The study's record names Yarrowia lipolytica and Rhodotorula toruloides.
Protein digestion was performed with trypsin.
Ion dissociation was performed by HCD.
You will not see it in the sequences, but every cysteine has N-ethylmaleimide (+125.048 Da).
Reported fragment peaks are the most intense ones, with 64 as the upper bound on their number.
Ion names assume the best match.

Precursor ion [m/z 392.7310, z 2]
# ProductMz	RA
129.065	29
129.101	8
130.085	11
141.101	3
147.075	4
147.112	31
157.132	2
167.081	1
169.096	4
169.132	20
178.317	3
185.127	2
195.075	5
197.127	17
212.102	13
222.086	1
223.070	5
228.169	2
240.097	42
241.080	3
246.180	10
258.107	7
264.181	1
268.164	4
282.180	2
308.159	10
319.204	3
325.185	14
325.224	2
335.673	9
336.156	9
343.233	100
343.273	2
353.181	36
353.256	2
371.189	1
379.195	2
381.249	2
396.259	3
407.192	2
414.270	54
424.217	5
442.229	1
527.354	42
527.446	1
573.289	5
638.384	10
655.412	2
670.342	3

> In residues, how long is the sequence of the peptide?
A total of 7 residues.

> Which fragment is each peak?
y1 147.112
y2 246.180
y3 343.233
y4 414.270
y5 527.354
y5(2+) 264.181
y6 655.412
b2 258.107
b3 371.189
b4 442.229
y1-18 129.101
y1-17 130.085
y2-18 228.169
y3-18 325.224
y4-18 396.259
y6-17 638.384
b2-18 240.097
b2-17 241.080
b3-18 353.181
b4-18 424.217
internal AP-28 141.101
internal LA-28 157.132
internal AP 169.096
internal PV-28 169.132
internal LA 185.127
internal PV 197.127
internal APV 268.164
internal LAP 282.180
internal LAPV 381.249

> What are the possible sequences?
  EQLAPVK	0.99

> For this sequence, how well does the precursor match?
Calc. m/z 392.7318, error -2.0 ppm.

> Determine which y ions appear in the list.
y1, y2, y3, y4, y5 and y6.